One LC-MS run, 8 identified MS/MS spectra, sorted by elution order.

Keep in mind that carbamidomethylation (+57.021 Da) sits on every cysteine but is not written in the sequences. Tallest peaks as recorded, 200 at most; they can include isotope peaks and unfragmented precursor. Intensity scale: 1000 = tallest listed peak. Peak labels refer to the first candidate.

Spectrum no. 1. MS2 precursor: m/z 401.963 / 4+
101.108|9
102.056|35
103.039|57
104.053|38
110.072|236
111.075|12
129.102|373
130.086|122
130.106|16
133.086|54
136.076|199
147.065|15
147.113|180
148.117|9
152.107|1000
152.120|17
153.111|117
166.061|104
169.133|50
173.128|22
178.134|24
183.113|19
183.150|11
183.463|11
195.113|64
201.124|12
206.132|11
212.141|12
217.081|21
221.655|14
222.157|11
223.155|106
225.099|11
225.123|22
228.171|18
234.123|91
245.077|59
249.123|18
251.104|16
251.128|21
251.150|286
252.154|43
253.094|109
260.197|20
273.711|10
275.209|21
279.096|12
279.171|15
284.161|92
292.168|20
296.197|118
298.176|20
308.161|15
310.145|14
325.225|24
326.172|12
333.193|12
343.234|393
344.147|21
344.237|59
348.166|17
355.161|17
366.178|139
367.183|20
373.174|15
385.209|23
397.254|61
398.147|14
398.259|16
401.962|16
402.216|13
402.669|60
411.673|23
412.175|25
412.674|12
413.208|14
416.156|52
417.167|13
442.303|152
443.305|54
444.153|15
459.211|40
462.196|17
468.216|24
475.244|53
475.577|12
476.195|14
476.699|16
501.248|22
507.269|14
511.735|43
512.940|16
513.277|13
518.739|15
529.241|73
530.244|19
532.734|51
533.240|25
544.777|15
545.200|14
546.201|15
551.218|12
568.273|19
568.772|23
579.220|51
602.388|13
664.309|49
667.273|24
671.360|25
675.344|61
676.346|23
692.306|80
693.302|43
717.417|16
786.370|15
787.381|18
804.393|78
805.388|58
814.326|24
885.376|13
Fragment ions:
- 147.113: y1 +K
- 343.234: y2 +K[+68.0262]
- 442.303: y3 +V
- 221.655: y3 2+
- 251.150: b2 +LH
- 366.178: b3 +D
- 529.241: b4 +Y
- 692.306: b5 +Y
- 468.216: b7 2+ +KD
- 532.734: b8 2+ +E
- 129.102: y1-H2O
- 130.086: y1-NH3
- 325.225: y2-H2O
- 348.166: b3-H2O
- 459.211: b7-H2O 2+
- 223.155: a2
- 501.248: a4
- 664.309: a5
- 401.962: precursor 4+
- 344.147: int DEV
- 355.161: int KDE-H2O
- 373.174: int KDE
- 416.156: int HDY
- 579.220: int HDYY
- 101.108: immonium K
- 102.056: immonium E
- 110.072: immonium H
- 136.076: immonium Y
- 111.075: immonium H isotope
- 130.106: y1-H2O isotope
- 148.117: y1 isotope
- 252.154: b2 isotope
- 344.237: y2 isotope
- 367.183: b3 isotope
- 402.216: precursor 4+ isotope
- 443.305: y3 isotope
- 530.244: b4 isotope
- 533.240: b8 2+ isotope
Sequences that fit: {"LHDYYKDEVVK[+68.0262]K": 0.99}
Protein's organism: Escherichia coli

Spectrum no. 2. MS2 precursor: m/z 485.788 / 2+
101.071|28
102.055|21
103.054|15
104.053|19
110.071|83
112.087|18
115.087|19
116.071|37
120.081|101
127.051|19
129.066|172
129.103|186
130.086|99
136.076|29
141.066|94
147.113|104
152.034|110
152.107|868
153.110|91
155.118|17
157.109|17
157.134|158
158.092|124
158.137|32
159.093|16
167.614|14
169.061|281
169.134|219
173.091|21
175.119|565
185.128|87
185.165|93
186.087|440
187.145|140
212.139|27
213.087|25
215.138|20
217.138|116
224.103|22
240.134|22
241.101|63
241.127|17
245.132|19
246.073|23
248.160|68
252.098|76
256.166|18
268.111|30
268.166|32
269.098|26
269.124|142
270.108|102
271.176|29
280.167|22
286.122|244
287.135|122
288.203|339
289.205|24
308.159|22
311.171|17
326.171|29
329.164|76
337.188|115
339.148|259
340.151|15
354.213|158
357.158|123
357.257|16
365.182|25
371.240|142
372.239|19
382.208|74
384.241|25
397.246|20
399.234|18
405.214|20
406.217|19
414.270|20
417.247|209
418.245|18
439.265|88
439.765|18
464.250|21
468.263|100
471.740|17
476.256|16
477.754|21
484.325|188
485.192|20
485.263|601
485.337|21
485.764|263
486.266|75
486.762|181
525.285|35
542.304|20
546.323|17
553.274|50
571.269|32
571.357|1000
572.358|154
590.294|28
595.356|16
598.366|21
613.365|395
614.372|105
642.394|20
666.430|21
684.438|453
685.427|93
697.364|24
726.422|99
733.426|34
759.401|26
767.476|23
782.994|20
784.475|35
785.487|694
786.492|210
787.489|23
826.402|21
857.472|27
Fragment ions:
- 175.119: y1 +R
- 371.240: y2 +K[+68.0262]
- 571.357: y4 +SL
- 684.438: y5 +L
- 785.487: y6 +T
- 186.087: b2 +GQ
- 287.135: b3 +T
- 157.109: y1-H2O
- 354.213: y2-NH3
- 666.430: y5-H2O
- 767.476: y6-H2O
- 384.241: y6-H2O 2+
- 169.061: b2-NH3
- 269.124: b3-H2O
- 270.108: b3-NH3
- 382.208: b4-H2O
- 158.092: a2
- 187.145: int TL-CO
- 215.138: int TL
- 397.246: int SLK[+68.0262]
- 101.071: immonium Q
- 112.087: immonium R-NH3
- 572.358: y4 isotope
- 786.492: y6 isotope
- 787.489: y6 2nd isotope
Sequences that fit: {"GQTLSLK[+68.0262]R": 0.99}
Protein's organism: Escherichia coli

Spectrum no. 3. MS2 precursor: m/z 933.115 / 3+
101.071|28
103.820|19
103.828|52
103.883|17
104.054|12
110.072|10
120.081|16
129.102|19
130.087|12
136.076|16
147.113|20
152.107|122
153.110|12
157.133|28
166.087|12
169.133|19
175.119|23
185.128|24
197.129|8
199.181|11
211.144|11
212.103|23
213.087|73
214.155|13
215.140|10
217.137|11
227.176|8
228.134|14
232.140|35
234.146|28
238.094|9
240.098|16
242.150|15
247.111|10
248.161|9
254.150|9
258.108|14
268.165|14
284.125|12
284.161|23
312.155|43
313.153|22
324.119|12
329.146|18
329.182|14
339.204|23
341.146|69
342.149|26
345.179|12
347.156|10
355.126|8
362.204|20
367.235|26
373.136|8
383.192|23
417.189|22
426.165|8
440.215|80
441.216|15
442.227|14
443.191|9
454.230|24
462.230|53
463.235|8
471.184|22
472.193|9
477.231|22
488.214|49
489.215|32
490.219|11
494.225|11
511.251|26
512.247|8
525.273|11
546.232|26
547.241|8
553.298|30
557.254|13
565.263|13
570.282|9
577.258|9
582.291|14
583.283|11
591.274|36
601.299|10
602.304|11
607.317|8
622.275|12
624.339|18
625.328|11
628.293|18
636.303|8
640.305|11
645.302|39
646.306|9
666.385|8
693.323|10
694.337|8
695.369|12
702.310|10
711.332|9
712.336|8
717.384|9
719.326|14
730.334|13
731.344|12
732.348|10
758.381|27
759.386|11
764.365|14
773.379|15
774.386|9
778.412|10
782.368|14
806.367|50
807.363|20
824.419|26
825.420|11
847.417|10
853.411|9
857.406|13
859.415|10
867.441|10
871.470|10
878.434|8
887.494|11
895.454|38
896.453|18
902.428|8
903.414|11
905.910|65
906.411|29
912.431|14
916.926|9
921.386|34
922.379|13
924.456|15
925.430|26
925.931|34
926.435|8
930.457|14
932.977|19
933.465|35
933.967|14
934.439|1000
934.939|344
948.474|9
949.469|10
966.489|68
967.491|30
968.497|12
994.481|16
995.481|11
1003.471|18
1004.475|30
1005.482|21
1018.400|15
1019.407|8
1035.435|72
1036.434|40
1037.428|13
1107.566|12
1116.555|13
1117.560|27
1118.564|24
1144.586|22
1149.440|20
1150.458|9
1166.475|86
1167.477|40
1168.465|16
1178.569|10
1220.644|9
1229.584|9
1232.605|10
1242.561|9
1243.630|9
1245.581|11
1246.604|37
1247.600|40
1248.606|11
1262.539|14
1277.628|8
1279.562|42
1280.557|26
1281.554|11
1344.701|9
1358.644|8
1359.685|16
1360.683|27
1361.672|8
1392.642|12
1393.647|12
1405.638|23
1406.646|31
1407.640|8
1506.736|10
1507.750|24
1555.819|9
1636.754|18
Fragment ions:
- 147.113: y1 +K
- 234.146: y2 +S
- 362.204: y3 +Q
- 477.231: y4 +D
- 591.274: y5 +N
- 719.326: y6 +Q
- 806.367: y7 +S
- 921.386: y8 +D
- 1035.435: y9 +N
- 1166.475: y10 +M
- 1279.562: y11 +L
- 1392.642: y12 +L
- 185.128: b2 +AI
- 442.227: b4 +EQ
- 557.254: b5 +D
- 628.293: b6 +A
- 824.419: b7 +K[+68.0262]
- 895.454: b8 +A
- 966.489: b9 +A
- 1178.569: b11 +PD
- 1277.628: b12 +V
- 129.102: y1-H2O
- 130.087: y1-NH3
- 345.179: y3-NH3
- 702.310: y6-NH3
- 1018.400: y9-NH3
- 1149.440: y10-NH3
- 1262.539: y11-NH3
- 878.434: b8-NH3
- 948.474: b9-H2O
- 949.469: b9-NH3
- 930.457: b17-NH3 2+
- 157.133: a2
- 284.125: int APD
- 312.155: int PDV
- 339.204: int AK[+68.0262]A
- 355.126: int EQD-H2O
- 373.136: int EQD
- 383.192: int DAK[+68.0262]
- 440.215: int PDVQ
- 454.230: int DAK[+68.0262]A
- 511.251: int QDAK[+68.0262]
- 553.298: int PDVQL
- 666.385: int PDVQLL
- 101.071: immonium Q
- 104.054: immonium M
- 441.216: int PDVQ isotope
- 825.420: b7 isotope
- 896.453: b8 isotope
- 967.491: b9 isotope
- 968.497: b9 2nd isotope
- 1019.407: y9-NH3 isotope
- 1036.434: y9 isotope
- 1167.477: y10 isotope
- 1280.557: y11 isotope
- 1281.554: y11 2nd isotope
- 1393.647: y12 isotope
Sequences that fit: {"AIEQDAK[+68.0262]AAPDVQLLMNDSQNDQSK": 0.99}
Protein's organism: Escherichia coli

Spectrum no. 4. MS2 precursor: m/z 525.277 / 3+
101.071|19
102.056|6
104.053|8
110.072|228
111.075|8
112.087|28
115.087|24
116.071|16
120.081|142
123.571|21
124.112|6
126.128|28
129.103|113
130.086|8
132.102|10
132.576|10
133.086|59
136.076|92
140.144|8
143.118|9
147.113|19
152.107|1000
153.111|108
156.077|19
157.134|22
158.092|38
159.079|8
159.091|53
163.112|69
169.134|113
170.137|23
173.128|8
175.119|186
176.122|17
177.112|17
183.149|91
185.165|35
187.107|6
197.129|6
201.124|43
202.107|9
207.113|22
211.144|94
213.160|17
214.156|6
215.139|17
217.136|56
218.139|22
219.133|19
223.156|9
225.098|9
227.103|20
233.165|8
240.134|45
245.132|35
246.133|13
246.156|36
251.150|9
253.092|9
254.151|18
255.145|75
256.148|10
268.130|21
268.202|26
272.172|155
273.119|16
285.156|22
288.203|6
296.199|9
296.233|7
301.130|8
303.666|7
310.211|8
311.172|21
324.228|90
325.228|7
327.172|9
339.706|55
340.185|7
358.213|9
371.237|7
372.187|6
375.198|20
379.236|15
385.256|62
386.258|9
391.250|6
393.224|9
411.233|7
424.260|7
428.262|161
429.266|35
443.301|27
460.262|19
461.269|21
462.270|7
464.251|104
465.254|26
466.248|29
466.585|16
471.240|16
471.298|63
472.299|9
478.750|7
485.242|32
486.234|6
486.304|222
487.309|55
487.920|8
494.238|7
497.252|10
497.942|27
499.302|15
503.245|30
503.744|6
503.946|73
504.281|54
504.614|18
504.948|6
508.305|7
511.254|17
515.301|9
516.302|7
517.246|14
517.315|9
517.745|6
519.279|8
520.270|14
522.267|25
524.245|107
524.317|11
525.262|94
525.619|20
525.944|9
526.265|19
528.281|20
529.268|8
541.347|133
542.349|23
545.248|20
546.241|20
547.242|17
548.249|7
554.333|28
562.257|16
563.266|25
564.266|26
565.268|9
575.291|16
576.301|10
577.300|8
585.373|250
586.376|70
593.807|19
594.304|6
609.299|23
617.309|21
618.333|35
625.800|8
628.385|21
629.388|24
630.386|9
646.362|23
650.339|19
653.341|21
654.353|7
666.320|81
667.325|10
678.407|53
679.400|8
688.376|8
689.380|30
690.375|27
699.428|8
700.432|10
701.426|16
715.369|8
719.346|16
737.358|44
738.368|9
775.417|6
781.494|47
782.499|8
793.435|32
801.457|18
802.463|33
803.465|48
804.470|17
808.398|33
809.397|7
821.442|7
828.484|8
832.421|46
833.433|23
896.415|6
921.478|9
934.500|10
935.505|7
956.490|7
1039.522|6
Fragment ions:
- 175.119: y1 +R
- 246.156: y2 +A
- 375.198: y3 +E
- 522.267: y4 +F
- 609.299: y5 +S
- 666.320: y6 +G
- 737.358: y7 +A
- 808.398: y8 +A
- 921.478: y9 +L
- 653.341: b5
- 327.172: b5 2+
- 158.092: y1-NH3
- 719.346: y7-H2O
- 129.103: a2
- 102.056: immonium E
- 112.087: immonium R-NH3
- 120.081: immonium F
- 159.091: immonium W
- 176.122: y1 isotope
- 667.325: y6 isotope
- 809.397: y8 isotope
Sequences that fit: {"GVWNK[+68.0262]LAAGSFEAR": 0.90}
Protein's organism: Escherichia coli

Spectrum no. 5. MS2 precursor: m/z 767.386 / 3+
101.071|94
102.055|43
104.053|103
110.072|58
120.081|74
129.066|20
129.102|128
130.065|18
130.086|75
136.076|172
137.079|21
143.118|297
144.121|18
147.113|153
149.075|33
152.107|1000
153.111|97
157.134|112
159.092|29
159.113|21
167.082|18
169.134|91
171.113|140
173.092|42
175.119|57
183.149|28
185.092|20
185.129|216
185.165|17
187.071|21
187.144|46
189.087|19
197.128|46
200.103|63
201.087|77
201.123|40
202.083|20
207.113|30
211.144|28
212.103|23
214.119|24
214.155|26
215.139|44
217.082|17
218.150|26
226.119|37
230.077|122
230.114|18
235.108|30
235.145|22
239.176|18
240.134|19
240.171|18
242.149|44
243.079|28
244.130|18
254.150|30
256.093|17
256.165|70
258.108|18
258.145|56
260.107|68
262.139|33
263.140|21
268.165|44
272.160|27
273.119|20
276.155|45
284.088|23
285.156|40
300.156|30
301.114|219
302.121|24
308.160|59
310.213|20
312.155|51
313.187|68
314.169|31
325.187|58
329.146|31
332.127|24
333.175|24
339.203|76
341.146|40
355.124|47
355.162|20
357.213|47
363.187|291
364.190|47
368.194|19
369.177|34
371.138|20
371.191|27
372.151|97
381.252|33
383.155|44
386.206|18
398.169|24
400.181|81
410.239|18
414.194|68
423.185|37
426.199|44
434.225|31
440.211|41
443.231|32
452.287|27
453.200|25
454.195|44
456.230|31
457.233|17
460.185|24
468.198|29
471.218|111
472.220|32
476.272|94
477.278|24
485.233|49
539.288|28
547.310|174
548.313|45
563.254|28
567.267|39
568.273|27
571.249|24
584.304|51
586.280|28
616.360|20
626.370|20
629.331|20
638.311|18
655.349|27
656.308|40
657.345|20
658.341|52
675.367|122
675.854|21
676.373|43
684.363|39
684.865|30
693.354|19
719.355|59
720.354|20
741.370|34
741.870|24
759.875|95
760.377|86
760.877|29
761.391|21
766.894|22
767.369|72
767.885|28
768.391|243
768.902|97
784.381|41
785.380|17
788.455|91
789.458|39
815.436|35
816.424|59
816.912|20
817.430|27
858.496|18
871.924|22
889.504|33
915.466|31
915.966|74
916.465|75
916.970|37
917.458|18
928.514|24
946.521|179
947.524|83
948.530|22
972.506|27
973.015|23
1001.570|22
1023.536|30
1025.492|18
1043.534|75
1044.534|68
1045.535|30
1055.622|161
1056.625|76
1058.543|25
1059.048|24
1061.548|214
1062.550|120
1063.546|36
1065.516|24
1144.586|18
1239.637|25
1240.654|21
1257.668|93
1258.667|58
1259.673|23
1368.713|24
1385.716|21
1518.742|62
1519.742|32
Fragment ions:
- 147.113: y1 +K
- 276.155: y2 +E
- 363.187: y3 +S
- 476.272: y4 +L
- 547.310: y5 +A
- 675.367: y6 +Q
- 788.455: y7 +L
- 889.504: y8 +T
- 946.521: y9 +G
- 1061.548: y10 +D
- 1257.668: y11 +K[+68.0262]
- 1385.716: y12 +Q
- 915.466: y16 2+
- 1065.516: y19 2+ +NDA
- 171.113: b2 +AV
- 285.156: b3 +N
- 400.181: b4 +D
- 471.218: b5 +A
- 584.304: b6 +I
- 784.381: b8 +AE
- 129.102: y1-H2O
- 130.086: y1-NH3
- 258.145: y2-H2O
- 173.092: y3-H2O 2+
- 658.341: y6-NH3
- 928.514: y9-H2O
- 1043.534: y10-H2O
- 1368.713: y12-NH3
- 684.363: y12-H2O 2+
- 383.155: b4-NH3
- 454.195: b5-NH3
- 638.311: b7-NH3
- 143.118: a2
- 254.150: int GTL-H2O
- 256.165: int AIA
- 272.160: int GTL
- 300.156: int DAI
- 301.114: int NDA
- 313.187: int LQA
- 314.169: int IAE
- 329.146: int VND
- 332.127: int AEM
- 369.177: int K[+68.0262]DG
- 371.191: int DAIA
- 440.211: int QK[+68.0262]D
- 456.230: int MQK[+68.0262]
- 460.185: int AEMQ
- 101.071: immonium Q
- 102.055: immonium E
- 104.053: immonium M
- 144.121: a2 isotope
- 364.190: y3 isotope
- 457.233: int MQK[+68.0262] isotope
- 472.220: b5 isotope
- 477.278: y4 isotope
- 548.313: y5 isotope
- 676.373: y6 isotope
- 684.865: y12-H2O 2+ isotope
- 785.380: b8 isotope
- 789.458: y7 isotope
- 947.524: y9 isotope
- 948.530: y9 2nd isotope
- 1044.534: y10-H2O isotope
- 1045.535: y10-H2O 2nd isotope
- 1062.550: y10 isotope
- 1063.546: y10 2nd isotope
- 1258.667: y11 isotope
- 1259.673: y11 2nd isotope
Sequences that fit: {"AVNDAIAEMQK[+68.0262]DGTLQALSEK": 0.99}
Protein's organism: Escherichia coli

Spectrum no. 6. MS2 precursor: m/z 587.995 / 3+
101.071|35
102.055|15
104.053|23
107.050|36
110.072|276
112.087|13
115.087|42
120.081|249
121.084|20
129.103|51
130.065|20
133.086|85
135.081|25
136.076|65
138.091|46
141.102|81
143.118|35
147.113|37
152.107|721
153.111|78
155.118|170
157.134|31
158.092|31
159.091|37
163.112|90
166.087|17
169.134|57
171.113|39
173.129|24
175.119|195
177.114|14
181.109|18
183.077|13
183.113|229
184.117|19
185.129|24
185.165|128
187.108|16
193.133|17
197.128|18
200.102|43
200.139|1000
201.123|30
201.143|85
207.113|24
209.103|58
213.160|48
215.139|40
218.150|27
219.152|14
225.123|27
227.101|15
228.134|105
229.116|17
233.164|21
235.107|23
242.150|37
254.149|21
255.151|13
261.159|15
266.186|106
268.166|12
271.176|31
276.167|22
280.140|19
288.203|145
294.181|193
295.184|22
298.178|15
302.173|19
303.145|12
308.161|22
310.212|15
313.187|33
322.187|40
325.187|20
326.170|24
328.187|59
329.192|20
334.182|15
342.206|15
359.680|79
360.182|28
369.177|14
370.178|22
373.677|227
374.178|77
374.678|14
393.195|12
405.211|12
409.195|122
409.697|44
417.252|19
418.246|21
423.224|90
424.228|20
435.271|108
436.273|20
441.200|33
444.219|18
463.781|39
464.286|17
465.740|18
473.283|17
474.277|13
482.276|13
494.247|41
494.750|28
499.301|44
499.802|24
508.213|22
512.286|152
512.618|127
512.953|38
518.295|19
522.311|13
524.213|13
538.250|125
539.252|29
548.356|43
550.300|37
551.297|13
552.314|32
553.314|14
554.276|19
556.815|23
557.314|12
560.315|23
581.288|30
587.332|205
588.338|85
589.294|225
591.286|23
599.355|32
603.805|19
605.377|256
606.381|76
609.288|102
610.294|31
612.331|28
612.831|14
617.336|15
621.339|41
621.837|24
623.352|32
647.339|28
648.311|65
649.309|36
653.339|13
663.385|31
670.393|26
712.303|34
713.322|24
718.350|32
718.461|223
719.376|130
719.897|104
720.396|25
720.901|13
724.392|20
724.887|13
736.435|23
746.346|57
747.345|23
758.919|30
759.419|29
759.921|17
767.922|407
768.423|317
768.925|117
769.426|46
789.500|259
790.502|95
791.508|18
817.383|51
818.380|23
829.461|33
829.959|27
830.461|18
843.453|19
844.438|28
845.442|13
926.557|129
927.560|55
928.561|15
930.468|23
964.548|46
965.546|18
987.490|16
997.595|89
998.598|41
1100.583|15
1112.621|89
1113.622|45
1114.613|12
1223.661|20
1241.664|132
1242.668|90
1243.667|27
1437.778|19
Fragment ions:
- 175.119: y1 +R
- 288.203: y2 +L
- 435.271: y3 +F
- 548.356: y4 +I
- 605.377: y5 +G
- 718.461: y6 +L
- 789.500: y7 +A
- 926.557: y8 +H
- 463.781: y8 2+
- 997.595: y9 +A
- 499.301: y9 2+
- 1112.621: y10 +D
- 556.815: y10 2+
- 1241.664: y11 +E
- 621.339: y11 2+
- 1437.778: y12 +K[+68.0262]
- 767.922: y13 2+ +P
- 512.286: y13 3+
- 228.134: b2 +NL
- 325.187: b3 +P
- 261.159: b4 2+ +K[+68.0262]
- 158.092: y1-NH3
- 271.176: y2-NH3
- 418.246: y3-NH3
- 1223.661: y11-H2O
- 612.331: y11-H2O 2+
- 758.919: y13-H2O 2+
- 308.161: b3-NH3
- 200.139: a2
- 143.118: int LG-CO
- 157.134: int AL-CO
- 171.113: int LG
- 181.109: int AH-CO
- 185.129: int AL
- 209.103: int AH
- 242.150: int ALG
- 266.186: int PK[+68.0262]-CO
- 280.140: int AHA
- 294.181: int PK[+68.0262]
- 298.178: int K[+68.0262]E-CO
- 322.187: int HAL
- 326.170: int K[+68.0262]E
- 405.211: int PK[+68.0262]E-H2O
- 423.224: int PK[+68.0262]E
- 441.200: int K[+68.0262]ED
- 538.250: int PK[+68.0262]ED
- 609.288: int PK[+68.0262]EDA
- 746.346: int PK[+68.0262]EDAH
- 102.055: immonium E
- 110.072: immonium H
- 112.087: immonium R-NH3
- 120.081: immonium F
- 121.084: immonium F isotope
- 201.143: a2 isotope
- 295.184: int PK[+68.0262] isotope
- 424.228: int PK[+68.0262]E isotope
- 436.273: y3 isotope
- 464.286: y8 2+ isotope
- 499.802: y9 2+ isotope
- 512.618: y13 3+ isotope
- 512.953: y13 3+ 2nd isotope
- 539.252: int PK[+68.0262]ED isotope
- 557.314: y10 2+ isotope
- 606.381: y5 isotope
- 610.294: int PK[+68.0262]EDA isotope
- 612.831: y11-H2O 2+ isotope
- 621.837: y11 2+ isotope
- 747.345: int PK[+68.0262]EDAH isotope
- 759.419: y13-H2O 2+ isotope
- 759.921: y13-H2O 2+ 2nd isotope
- 768.423: y13 2+ isotope
- 768.925: y13 2+ 2nd isotope
- 769.426: y13 2+ 3rd isotope
- 790.502: y7 isotope
- 791.508: y7 2nd isotope
- 927.560: y8 isotope
- 928.561: y8 2nd isotope
- 998.598: y9 isotope
- 1113.622: y10 isotope
- 1242.668: y11 isotope
- 1243.667: y11 2nd isotope
Sequences that fit: {"NLPK[+68.0262]EDAHALGIFLR": 0.99}
Protein's organism: Escherichia coli

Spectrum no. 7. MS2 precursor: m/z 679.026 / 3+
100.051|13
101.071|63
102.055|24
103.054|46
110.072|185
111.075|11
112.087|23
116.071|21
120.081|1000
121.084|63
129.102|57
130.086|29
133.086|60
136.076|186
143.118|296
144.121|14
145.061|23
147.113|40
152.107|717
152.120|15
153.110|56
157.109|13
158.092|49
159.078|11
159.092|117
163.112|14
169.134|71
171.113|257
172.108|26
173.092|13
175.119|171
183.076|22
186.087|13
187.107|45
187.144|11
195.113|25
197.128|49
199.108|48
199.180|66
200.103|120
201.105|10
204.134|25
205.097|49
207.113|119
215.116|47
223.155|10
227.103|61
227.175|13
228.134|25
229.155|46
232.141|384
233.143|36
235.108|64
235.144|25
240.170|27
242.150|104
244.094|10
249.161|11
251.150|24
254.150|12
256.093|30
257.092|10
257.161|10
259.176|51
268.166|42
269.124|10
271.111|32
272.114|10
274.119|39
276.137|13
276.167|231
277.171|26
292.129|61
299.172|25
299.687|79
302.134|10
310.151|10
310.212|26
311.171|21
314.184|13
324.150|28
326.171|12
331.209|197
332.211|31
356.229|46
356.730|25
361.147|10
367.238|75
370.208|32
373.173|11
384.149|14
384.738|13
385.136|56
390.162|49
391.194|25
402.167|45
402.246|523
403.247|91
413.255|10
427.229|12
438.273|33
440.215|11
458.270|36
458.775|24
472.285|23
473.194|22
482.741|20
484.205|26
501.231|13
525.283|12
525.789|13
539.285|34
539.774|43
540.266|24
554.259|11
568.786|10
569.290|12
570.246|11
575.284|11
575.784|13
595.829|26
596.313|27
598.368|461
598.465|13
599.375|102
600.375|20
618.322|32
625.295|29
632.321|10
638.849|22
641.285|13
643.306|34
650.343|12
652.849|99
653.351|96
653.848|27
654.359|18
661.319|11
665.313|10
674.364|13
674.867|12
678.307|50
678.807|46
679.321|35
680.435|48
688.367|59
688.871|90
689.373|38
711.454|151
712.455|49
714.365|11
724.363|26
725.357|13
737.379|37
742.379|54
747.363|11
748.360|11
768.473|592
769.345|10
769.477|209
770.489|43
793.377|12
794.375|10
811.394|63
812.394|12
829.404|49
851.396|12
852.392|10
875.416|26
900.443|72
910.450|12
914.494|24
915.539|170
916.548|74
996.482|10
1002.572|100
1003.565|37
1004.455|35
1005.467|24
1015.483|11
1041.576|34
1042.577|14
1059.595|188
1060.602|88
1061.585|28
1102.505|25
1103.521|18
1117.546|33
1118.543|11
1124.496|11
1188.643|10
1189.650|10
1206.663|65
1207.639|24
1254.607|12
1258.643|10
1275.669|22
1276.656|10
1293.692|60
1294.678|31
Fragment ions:
- 175.119: y1 +R
- 232.141: y2 +G
- 331.209: y3 +V
- 402.246: y4 +A
- 598.368: y5 +K[+68.0262]
- 299.687: y5 2+
- 711.454: y6 +L
- 356.229: y6 2+
- 768.473: y7 +G
- 384.738: y7 2+
- 915.539: y8 +F
- 458.270: y8 2+
- 1002.572: y9 +S
- 1059.595: y10 +G
- 1206.663: y11 +F
- 1293.692: y12 +S
- 171.113: b2 +GL
- 242.150: b3 +A
- 370.208: b4 +Q
- 427.229: b5 +G
- 643.306: b7 +TD
- 742.379: b8 +V
- 829.404: b9 +S
- 157.109: y1-H2O
- 158.092: y1-NH3
- 215.116: y2-NH3
- 314.184: y3-NH3
- 1041.576: y10-H2O
- 1188.643: y11-H2O
- 688.367: y13-NH3 2+
- 625.295: b7-H2O
- 724.363: b8-H2O
- 811.394: b9-H2O
- 1015.483: b11-H2O
- 143.118: a2
- 145.061: int GS
- 159.078: int GT
- 172.108: int AQ-CO
- 186.087: int QG
- 187.107: int VS
- 200.103: int AQ
- 205.097: int FG
- 207.113: int SF-CO
- 228.134: int AVG
- 235.108: int SF
- 240.170: int K[+68.0262]A-CO
- 268.166: int K[+68.0262]A
- 274.119: int SFG-H2O
- 292.129: int SFG
- 302.134: int DVS
- 310.212: int LK[+68.0262]
- 373.173: int GTDV
- 438.273: int GLK[+68.0262]A
- 101.071: immonium Q
- 112.087: immonium R-NH3
- 120.081: immonium F
- 121.084: immonium F isotope
- 144.121: a2 isotope
- 201.105: int AQ isotope
- 233.143: y2 isotope
- 332.211: y3 isotope
- 356.730: y6 2+ isotope
- 403.247: y4 isotope
- 458.775: y8 2+ isotope
- 599.375: y5 isotope
- 600.375: y5 2nd isotope
- 688.871: y13-NH3 2+ isotope
- 689.373: y13-NH3 2+ 2nd isotope
- 712.455: y6 isotope
- 769.477: y7 isotope
- 812.394: b9-H2O isotope
- 916.548: y8 isotope
- 1042.577: y10-H2O isotope
- 1060.602: y10 isotope
- 1189.650: y11-H2O isotope
Sequences that fit: {"GLAQGTDVSFGSFGLK[+68.0262]AVGR": 0.99}
Protein's organism: Escherichia coli

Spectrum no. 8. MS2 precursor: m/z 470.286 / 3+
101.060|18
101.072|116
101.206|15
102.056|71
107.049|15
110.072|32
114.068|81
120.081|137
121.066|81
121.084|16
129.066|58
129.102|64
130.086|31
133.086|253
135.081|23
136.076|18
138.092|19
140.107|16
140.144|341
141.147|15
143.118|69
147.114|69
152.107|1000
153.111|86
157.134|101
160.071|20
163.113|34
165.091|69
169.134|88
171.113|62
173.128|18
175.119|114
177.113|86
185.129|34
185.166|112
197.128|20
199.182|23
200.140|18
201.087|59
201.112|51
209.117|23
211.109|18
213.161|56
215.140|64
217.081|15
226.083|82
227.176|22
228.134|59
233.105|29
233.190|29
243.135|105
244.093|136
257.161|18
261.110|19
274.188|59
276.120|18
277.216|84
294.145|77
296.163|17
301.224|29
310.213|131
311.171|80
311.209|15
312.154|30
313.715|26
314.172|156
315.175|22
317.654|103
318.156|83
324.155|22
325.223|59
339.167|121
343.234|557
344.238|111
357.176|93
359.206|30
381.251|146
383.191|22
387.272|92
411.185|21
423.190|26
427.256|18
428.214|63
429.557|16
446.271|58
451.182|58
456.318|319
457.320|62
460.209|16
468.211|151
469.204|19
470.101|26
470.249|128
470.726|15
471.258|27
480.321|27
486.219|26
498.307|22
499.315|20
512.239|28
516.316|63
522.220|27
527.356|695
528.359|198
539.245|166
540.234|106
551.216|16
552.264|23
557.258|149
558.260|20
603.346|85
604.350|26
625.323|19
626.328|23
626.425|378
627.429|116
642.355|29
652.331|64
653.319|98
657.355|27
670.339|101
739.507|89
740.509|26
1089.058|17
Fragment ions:
- 147.114: y1 +K
- 343.234: y2 +K[+68.0262]
- 456.318: y3 +L
- 527.356: y4 +A
- 626.425: y5 +V
- 313.715: y5 2+
- 739.507: y6 +L
- 244.093: b2 +EN
- 357.176: b3 +L
- 486.219: b4 +E
- 557.258: b5 +A
- 670.339: b6 +L
- 129.102: y1-H2O
- 130.086: y1-NH3
- 325.223: y2-H2O
- 226.083: b2-H2O
- 339.167: b3-H2O
- 468.211: b4-H2O
- 539.245: b5-H2O
- 540.234: b5-NH3
- 652.331: b6-H2O
- 653.319: b6-NH3
- 102.056: a1
- 314.172: int LEA
- 381.251: int ALK[+68.0262]
- 427.256: int LEAL
- 428.214: int NLEA
- 480.321: int VALK[+68.0262]
- 315.175: int LEA isotope
- 344.238: y2 isotope
- 457.320: y3 isotope
- 528.359: y4 isotope
- 558.260: b5 isotope
- 627.429: y5 isotope
- 740.509: y6 isotope
Sequences that fit: {"ENLEALLVALK[+68.0262]K": 0.98}
Protein's organism: Escherichia coli

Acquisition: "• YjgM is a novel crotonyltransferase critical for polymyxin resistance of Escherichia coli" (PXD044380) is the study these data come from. The sample was sourced from Escherichia coli. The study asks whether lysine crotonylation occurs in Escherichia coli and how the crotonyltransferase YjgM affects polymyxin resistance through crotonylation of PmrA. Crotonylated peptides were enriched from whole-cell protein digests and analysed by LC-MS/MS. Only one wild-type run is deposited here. Protease used: trypsin. Instrument: Q Exactive, HCD.